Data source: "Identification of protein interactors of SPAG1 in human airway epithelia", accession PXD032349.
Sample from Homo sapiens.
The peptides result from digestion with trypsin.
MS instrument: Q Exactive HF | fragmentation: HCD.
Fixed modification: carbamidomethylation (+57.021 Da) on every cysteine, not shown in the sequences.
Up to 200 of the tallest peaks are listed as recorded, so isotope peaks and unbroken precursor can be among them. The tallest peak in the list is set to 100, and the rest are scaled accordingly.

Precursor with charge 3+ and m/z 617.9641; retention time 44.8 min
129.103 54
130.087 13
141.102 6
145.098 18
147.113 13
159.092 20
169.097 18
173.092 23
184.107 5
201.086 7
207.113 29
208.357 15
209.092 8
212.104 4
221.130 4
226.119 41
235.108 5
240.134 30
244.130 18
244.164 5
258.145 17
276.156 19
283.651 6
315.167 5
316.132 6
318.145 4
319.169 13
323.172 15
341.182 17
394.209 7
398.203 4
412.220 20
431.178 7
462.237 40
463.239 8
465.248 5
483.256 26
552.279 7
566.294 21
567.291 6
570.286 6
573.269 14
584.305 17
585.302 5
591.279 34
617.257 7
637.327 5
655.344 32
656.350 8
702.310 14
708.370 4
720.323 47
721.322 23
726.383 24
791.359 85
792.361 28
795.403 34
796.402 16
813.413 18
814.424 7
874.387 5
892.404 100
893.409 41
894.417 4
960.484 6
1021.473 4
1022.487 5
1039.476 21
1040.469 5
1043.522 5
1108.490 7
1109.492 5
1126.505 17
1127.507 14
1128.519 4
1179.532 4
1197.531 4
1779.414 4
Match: DKPAATAASFTAEEWEK
Estimated confidence: secure
Not ruled out: none found
Error: +1.0 ppm
Matched intensity: 92%
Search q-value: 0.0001
Protein: Sperm-associated antigen 1 (SPAG1, Q07617)
Position in protein: 78-94
Measured neutral mass: 1850.870 Da
Order taken from the database: D1-K2
Ions assigned: {"129.103": "y1-H2O", "130.087": "y1-NH3", "141.102": "PA-CO internal", "145.098": "AT-CO internal", "147.113": "y1", "159.092": "imm(W)", "169.097": "PA internal", "173.092": "AT internal", "201.086": "AE internal", "207.113": "SF-CO internal", "226.119": "b2-H2O", "235.108": "SF internal", "240.134": "PAA internal", "244.130": "b2", "258.145": "y2-H2O", "276.156": "y2", "283.651": "b6-H2O++", "315.167": "AATA internal", "316.132": "EW internal", "319.169": "b7-H2O++", "323.172": "b3-H2O", "341.182": "b3", "394.209": "b4-H2O", "398.203": "b9-H2O++", "412.220": "b4", "431.178": "TAEE internal", "462.237": "y3", "463.239": "y3 M+1", "465.248": "b5-H2O", "483.256": "b5", "566.294": "b6-H2O", "573.269": "y4-H2O", "584.305": "b6", "591.279": "y4", "637.327": "b7-H2O", "655.344": "b7", "656.350": "b7 M+1", "702.310": "y5-H2O", "708.370": "b8-H2O", "720.323": "y5", "721.322": "y5 M+1", "726.383": "b8", "791.359": "y6", "792.361": "y6 M+1", "795.403": "b9-H2O", "796.402": "b9-H2O M+1", "813.413": "b9", "814.424": "b9 M+1", "892.404": "y7", "893.409": "y7 M+1", "894.417": "y7 M+2", "960.484": "b10", "1021.473": "y8-H2O", "1039.476": "y8", "1043.522": "b11-H2O", "1108.490": "y9-H2O", "1109.492": "y9-H2O M+1", "1126.505": "y9", "1127.507": "y9 M+1", "1128.519": "y9 M+2", "1179.532": "y10-H2O"}